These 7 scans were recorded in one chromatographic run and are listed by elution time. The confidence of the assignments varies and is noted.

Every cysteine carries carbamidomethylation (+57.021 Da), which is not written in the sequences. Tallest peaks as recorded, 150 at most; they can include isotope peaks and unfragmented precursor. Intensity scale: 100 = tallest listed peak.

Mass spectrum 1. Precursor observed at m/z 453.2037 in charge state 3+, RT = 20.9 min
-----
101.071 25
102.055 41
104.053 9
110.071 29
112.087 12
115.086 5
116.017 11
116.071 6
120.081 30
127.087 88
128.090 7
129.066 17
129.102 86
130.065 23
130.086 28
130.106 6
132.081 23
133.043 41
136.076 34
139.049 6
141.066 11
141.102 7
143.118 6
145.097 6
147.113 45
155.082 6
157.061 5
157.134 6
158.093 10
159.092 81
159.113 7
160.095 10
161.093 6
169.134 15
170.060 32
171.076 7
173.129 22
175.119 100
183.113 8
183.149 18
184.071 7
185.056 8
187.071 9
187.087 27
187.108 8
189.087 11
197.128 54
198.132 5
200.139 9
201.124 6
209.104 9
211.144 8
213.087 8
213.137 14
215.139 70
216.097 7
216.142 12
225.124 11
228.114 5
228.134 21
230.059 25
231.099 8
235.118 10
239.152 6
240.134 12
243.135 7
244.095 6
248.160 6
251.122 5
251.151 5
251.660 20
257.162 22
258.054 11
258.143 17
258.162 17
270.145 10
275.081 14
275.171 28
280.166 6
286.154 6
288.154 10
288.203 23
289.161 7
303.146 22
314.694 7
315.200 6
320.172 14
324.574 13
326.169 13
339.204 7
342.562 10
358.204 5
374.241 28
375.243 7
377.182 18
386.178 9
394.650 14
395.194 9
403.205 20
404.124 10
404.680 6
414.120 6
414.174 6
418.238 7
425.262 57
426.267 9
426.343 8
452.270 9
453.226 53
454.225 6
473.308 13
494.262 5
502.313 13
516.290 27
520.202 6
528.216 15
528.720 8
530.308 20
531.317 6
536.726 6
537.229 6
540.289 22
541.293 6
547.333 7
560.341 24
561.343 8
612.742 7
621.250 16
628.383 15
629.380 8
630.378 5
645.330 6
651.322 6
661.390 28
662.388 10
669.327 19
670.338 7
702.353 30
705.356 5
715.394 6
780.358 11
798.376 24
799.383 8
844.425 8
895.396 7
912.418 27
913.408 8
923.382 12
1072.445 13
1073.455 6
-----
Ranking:
1) VWCNEEDHLR: moderate
2) VWCNEEDHIR: very low
The sequence fits with Ile and with Leu.
Peaks accounted for (first sequence):
y_1: 175.119
y_2: 288.203
y_3: 425.262
y_3++: 213.137
y_4: 540.289
y_5: 669.327
y_6: 798.376
y_7: 912.418
y_8: 1072.445
y_8++: 536.726
b_2: 286.154
y_1-NH3: 158.093
y_5-H2O: 651.322
y_6-H2O: 780.358
y_7-NH3: 895.396
y_8-NH3++: 528.216
y_9-NH3++: 621.250
internal CNE: 404.124
E immonium: 102.055
H immonium: 110.071
R-NH3 immonium: 112.087
C(cam) immonium: 133.043
W immonium: 159.092
W immonium iso1: 160.095
y_3 iso1: 426.267
y_8-NH3++ iso1: 528.720
y_8++ iso1: 537.229
y_4 iso1: 541.293
y_6 iso1: 799.383
y_8 iso1: 1073.455

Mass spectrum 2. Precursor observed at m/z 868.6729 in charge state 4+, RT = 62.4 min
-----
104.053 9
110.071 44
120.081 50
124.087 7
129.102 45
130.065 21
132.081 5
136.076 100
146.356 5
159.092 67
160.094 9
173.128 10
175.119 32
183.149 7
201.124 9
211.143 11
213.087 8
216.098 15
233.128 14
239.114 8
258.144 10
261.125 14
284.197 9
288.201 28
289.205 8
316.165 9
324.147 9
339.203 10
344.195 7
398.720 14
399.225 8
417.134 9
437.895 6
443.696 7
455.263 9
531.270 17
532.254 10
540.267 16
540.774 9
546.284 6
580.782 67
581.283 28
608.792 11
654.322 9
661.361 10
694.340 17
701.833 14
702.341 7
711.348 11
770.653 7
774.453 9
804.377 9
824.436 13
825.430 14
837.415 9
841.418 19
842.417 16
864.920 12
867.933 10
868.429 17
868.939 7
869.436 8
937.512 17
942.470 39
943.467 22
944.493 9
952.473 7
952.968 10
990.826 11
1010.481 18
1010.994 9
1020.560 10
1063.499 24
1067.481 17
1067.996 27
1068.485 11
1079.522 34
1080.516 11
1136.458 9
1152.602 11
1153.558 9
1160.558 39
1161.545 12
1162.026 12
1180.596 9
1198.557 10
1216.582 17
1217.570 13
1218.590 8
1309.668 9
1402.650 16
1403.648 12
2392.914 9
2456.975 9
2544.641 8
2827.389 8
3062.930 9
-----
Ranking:
1) YPIE[Methyl]HGIITNWDDME[Methyl]KVWHHTFYNELR: low
2) YPIE[Methyl]HGIITNWDDMEK[Methyl]VWHHTFYNELR: very low
3) YPIE[Methyl]HGIITNWD[Methyl]DMEKVWHHTFYNELR: very low
4) YPIE[Methyl]HGIITNWDD[Methyl]MEKVWHHTFYNELR: very low
Localization is not certain.
Peaks accounted for (first sequence):
y_1: 175.119
y_2: 288.201
y_5: 694.340
y_6: 841.418
y_7: 942.470
y_8: 1079.522
y_8++: 540.267
y_9: 1216.582
y_9++: 608.792
y_10: 1402.650
y_10++: 701.833
y_14++: 952.473
y_16++: 1067.481
y_18++: 1217.570
b_2: 261.125
b_5: 654.322
b_6: 711.348
b_7: 824.436
b_8: 937.512
b_10: 1152.602
y_8-H2O++: 531.270
y_9-H2O: 1198.557
b_9-H2O: 1020.560
a_2: 233.128
internal PI-CO: 183.149
internal PI: 211.143
internal TN: 216.098
internal HT: 239.114
internal GII: 284.197
internal WH: 324.147
internal PIE[Methyl]HGI: 661.361
M immonium: 104.053
H immonium: 110.071
F immonium: 120.081
Y immonium: 136.076
W immonium: 159.092
W immonium iso1: 160.094
y_2 iso1: 289.205
y_8++ iso1: 540.774
y_10++ iso1: 702.341
y_6 iso1: 842.417
y_7 iso1: 943.467
y_14++ iso1: 952.968
y_8 iso1: 1080.516
y_10 iso1: 1403.648

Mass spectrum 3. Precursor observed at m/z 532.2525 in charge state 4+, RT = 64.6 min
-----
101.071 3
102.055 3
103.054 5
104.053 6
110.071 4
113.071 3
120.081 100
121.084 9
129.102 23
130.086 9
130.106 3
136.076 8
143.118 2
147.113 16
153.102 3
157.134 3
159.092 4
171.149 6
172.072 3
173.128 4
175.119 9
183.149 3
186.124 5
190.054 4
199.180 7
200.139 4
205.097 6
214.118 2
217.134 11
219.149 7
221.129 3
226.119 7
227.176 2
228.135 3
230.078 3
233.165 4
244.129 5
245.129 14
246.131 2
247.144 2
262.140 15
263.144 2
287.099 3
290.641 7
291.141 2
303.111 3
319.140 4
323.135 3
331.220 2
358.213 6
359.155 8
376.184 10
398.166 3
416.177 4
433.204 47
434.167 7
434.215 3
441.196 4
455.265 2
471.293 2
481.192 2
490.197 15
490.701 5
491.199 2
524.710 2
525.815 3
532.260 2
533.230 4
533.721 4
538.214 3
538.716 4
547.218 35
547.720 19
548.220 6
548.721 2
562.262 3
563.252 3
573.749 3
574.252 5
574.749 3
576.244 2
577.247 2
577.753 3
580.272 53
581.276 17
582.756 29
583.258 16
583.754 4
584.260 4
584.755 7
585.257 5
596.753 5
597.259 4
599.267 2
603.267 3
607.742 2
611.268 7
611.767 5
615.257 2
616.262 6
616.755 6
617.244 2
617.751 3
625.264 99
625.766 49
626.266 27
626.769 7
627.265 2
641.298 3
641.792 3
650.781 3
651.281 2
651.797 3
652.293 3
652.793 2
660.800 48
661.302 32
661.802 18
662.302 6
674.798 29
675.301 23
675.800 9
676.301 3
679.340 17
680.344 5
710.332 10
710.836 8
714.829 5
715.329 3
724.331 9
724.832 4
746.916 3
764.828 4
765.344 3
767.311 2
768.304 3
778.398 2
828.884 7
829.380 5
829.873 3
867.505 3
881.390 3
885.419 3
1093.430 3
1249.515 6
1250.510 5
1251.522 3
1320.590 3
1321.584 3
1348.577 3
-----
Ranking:
1) GMALNLEPDNVGVVVFGNDK with a calcium ion in place of two protons (+37.947 Da); the site is not settled: high
Peaks accounted for:
y_1: 147.113
y_2: 262.140
y_3: 376.184
y_4: 433.204
y_5: 580.272
y_5++: 290.641
y_6: 679.340
b_7: 767.311
b_10: 1093.430
b_12: 1249.515
b_13: 1348.577
y_1-H2O: 129.102
y_1-NH3: 130.086
y_2-H2O: 244.129
y_3-NH3: 359.155
y_4-NH3: 416.177
y_5-H2O: 562.262
y_5-NH3: 563.252
a_13: 1320.590
internal GND: 287.099
internal FGN: 319.140
internal FGND: 434.167
M immonium: 104.053
F immonium: 120.081
F immonium iso1: 121.084
y_1-H2O iso1: 130.106
y_2 iso1: 263.144
y_5++ iso1: 291.141
y_5 iso1: 581.276
y_6 iso1: 680.344
b_12 iso1: 1250.510
b_12 iso2: 1251.522
a_13 iso1: 1321.584

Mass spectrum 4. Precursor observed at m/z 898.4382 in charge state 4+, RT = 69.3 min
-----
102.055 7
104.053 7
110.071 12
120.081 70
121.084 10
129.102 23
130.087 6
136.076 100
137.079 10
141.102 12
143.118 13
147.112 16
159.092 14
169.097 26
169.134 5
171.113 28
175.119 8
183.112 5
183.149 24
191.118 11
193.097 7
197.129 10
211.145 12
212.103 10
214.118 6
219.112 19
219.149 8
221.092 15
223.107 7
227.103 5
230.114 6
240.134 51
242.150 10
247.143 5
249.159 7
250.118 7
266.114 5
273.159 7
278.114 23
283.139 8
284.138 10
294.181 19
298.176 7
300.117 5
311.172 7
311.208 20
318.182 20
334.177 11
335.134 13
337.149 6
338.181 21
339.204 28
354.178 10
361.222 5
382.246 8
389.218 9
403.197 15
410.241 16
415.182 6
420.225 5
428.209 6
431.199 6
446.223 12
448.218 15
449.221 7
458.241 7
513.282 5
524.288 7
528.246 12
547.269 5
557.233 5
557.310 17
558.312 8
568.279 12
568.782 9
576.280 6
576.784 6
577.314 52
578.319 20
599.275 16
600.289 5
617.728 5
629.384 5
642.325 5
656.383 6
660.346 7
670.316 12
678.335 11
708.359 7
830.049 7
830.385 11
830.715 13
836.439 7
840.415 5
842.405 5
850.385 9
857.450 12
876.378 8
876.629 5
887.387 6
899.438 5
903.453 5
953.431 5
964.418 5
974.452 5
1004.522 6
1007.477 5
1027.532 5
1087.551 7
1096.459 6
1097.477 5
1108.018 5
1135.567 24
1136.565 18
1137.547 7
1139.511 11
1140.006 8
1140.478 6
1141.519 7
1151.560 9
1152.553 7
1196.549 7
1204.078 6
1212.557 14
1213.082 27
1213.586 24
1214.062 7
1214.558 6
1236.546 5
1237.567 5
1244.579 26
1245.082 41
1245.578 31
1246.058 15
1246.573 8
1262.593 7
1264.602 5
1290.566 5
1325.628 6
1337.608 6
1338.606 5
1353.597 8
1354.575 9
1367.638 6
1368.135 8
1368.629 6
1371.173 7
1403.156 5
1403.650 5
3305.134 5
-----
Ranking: no reliable match

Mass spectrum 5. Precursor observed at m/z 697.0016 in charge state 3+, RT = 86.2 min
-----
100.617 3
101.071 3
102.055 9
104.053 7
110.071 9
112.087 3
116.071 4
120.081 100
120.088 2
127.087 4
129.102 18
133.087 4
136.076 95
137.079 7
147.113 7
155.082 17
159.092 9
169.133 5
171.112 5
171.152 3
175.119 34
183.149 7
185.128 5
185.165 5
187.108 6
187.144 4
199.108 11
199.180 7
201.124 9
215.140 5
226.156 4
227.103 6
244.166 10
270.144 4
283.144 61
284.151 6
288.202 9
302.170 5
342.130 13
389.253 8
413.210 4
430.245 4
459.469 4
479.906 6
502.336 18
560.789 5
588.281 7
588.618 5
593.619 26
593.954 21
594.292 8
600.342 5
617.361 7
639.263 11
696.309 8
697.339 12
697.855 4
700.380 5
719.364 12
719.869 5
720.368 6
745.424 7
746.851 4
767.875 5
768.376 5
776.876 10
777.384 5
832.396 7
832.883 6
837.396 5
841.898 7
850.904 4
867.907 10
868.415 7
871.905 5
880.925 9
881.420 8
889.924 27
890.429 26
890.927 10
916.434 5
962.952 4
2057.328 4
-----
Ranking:
1) FYPEDVAEELIQDITLR and a potassium ion in place of a proton (+37.956 Da), position not fixed by the fragments: high
Peaks accounted for:
y_1: 175.119
y_2: 288.202
y_3: 389.253
y_4: 502.336
y_5: 617.361
y_6: 745.424
y_12++: 719.364
y_13++: 776.876
y_15++: 889.924
y_15+++: 593.619
y_5-NH3: 600.342
y_13-H2O++: 767.875
y_13-NH3++: 768.376
y_14-H2O++: 832.396
y_14-NH3++: 832.883
y_15-H2O++: 880.925
y_16-NH3++: 962.952
a_2: 283.144
internal VA: 171.112
internal IT-CO: 187.144
internal PE-CO: 199.108
internal IT: 215.140
internal PE: 227.103
internal PED: 342.130
Q immonium: 101.071
E immonium: 102.055
R-NH3 immonium: 112.087
F immonium: 120.081
Y immonium: 136.076
Y immonium iso1: 137.079
y_15+++ iso1: 593.954
y_15+++ iso2: 594.292
y_12++ iso1: 719.869
y_12++ iso2: 720.368
y_13++ iso1: 777.384
y_15-H2O++ iso1: 881.420
y_15++ iso1: 890.429
y_15++ iso2: 890.927

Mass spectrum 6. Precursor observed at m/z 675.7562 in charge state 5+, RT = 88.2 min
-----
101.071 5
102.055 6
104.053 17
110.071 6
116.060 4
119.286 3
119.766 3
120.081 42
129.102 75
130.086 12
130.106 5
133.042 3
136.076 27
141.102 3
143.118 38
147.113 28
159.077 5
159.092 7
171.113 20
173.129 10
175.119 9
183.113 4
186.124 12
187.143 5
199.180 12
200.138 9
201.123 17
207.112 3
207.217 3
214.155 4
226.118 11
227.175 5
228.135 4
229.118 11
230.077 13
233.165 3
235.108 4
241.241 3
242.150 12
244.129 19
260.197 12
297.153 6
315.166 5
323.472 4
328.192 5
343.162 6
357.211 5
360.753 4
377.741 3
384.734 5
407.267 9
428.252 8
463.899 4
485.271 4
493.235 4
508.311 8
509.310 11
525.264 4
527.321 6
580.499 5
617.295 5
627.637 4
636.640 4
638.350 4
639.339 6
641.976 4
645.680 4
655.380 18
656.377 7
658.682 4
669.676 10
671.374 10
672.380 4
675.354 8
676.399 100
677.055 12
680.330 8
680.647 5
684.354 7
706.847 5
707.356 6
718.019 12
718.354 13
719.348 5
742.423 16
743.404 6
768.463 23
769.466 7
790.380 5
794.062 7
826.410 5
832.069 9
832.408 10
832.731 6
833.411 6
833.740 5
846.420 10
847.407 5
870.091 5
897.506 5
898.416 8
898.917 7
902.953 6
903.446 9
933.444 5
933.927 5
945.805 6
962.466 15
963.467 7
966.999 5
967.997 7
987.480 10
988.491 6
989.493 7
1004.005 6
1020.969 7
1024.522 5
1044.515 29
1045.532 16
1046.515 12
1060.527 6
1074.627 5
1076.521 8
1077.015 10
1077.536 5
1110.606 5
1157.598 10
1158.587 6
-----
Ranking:
1) VADKIQLIENLLDKVNEMIIGGGM[Oxidation]AFTFLK + a potassium ion in place of a proton (+37.956 Da) (site open): low
Peaks accounted for:
y_1: 147.113
y_2: 260.197
y_3: 407.267
y_4: 508.311
y_9: 987.480
y_10: 1044.515
y_11: 1157.598
y_22+++: 832.069
b_2: 171.113
b_5: 527.321
b_6: 655.380
b_6++: 328.192
b_7: 768.463
b_7++: 384.734
b_11++: 638.350
b_17+++: 658.682
y_1-H2O: 129.102
y_1-NH3: 130.086
b_5-H2O: 509.310
b_13-H2O++: 743.404
a_2: 143.118
internal IGG: 228.135
internal ADK: 315.166
internal VNE: 343.162
internal DKI: 357.211
internal ADKI: 428.252
internal DKIQ: 485.271
Q immonium: 101.071
E immonium: 102.055
M immonium: 104.053
F immonium: 120.081
y_1-H2O iso1: 130.106
b_7 iso1: 769.466
y_22+++ iso1: 832.408
y_9 iso1: 988.491

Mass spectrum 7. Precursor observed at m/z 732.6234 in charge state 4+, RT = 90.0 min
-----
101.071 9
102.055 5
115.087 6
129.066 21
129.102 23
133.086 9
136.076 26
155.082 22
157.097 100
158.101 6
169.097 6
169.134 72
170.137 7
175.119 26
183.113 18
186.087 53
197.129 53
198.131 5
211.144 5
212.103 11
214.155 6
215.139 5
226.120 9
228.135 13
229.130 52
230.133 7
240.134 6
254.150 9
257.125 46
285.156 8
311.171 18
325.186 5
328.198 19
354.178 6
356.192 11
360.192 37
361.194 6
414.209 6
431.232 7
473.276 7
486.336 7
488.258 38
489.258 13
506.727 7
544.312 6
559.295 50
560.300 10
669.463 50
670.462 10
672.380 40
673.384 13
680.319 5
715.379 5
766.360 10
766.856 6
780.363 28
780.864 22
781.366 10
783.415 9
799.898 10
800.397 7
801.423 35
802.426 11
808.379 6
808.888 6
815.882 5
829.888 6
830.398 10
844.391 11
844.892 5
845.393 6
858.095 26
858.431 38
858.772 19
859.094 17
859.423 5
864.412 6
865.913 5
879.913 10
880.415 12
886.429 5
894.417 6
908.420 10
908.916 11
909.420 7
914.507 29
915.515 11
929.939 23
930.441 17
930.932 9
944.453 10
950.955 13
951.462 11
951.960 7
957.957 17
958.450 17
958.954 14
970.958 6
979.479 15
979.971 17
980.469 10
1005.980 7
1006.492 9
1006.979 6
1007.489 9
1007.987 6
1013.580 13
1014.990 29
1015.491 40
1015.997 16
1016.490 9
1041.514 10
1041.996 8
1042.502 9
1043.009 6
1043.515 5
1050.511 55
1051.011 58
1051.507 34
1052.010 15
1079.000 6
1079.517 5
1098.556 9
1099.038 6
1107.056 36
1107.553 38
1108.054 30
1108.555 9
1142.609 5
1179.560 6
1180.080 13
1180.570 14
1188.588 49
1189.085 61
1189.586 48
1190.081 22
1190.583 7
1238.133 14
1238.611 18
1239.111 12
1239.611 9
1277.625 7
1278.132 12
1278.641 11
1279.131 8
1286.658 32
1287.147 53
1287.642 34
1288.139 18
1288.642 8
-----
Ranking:
1) VGAGAPVYLAAVMEYLAAEVLELAGNAAR plus a calcium ion in place of two protons (+37.947 Da), site not determined: high
Peaks accounted for:
y_1: 175.119
y_4: 431.232
y_5: 488.258
y_6: 559.295
y_7: 672.380
y_8: 801.423
y_9: 914.507
y_10: 1013.580
y_11: 1142.609
y_16++: 864.412
y_17++: 929.939
y_18++: 979.479
y_19++: 1014.990
y_20++: 1050.511
y_21++: 1107.056
y_22++: 1188.588
y_23++: 1238.133
y_24++: 1286.658
b_2: 157.097
b_3: 228.135
b_4: 285.156
b_5: 356.192
b_8: 715.379
y_2-NH3: 229.130
y_4-NH3: 414.209
y_8-H2O: 783.415
y_18-NH3++: 970.958
y_19-H2O++: 1005.980
y_20-H2O++: 1041.514
y_20-NH3++: 1041.996
y_22-NH3++: 1180.080
a_2: 129.102
a_5: 328.198
internal GA-CO: 101.071
internal GA: 129.066
internal AP: 169.097
internal PV-CO: 169.134
internal NA: 186.087
internal PV: 197.129
internal GAP: 226.120
internal NAA: 257.125
internal GAPV: 325.186
internal PVY: 360.192
internal PVYL: 473.276
internal PVYLA: 544.312
E immonium: 102.055
Y immonium: 136.076
b_2 iso1: 158.101
internal PV-CO iso1: 170.137
internal PV iso1: 198.131
y_2-NH3 iso1: 230.133
internal PVY iso1: 361.194
y_5 iso1: 489.258
y_6 iso1: 560.300
y_7 iso1: 673.384
y_8 iso1: 802.426
y_9 iso1: 915.515
y_17++ iso1: 930.441
y_19++ iso1: 1015.491
y_19++ iso2: 1015.997
y_19++ iso3: 1016.490
y_20-NH3++ iso1: 1042.502
y_20-NH3++ iso2: 1043.009
y_20-NH3++ iso3: 1043.515
y_20++ iso1: 1051.011
y_20++ iso2: 1051.507
y_20++ iso3: 1052.010
y_21++ iso1: 1107.553
y_21++ iso2: 1108.054
y_21++ iso3: 1108.555
y_22++ iso1: 1189.085
y_22++ iso2: 1189.586
y_22++ iso3: 1190.081

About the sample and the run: Proteolysis: trypsin. Instrument: Q Exactive Plus, HCD.